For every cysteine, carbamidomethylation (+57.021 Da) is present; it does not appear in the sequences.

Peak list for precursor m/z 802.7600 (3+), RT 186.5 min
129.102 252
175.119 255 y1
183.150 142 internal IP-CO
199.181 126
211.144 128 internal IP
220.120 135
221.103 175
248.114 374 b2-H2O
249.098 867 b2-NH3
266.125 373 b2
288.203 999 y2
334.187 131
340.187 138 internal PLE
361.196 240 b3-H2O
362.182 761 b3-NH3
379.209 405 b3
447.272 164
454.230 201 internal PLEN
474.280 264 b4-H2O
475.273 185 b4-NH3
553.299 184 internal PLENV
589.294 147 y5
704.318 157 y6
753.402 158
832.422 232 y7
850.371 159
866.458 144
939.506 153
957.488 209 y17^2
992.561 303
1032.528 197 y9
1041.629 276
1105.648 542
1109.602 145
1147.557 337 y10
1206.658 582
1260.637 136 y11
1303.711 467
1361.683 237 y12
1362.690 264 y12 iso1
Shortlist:
1. QHIIPLENVTIDSIKDEGDLR selected as M+1 (confidence 90%)
PTMs: none | Share of listed intensity explained: 66% | Backbone bonds with an ion: 12 of 20 | Protein match: Pleckstrin homology domain-containing family F member 2 (PLEKHF2, Q9H8W4) | Organism: Homo sapiens

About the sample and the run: Species of origin: Homo sapiens. Sample conditions: strain: HEK293T; material: cells; method: Q Exactive, data-dependent MS/MS. The digestion used trypsin. Acquired with HCD fragmentation.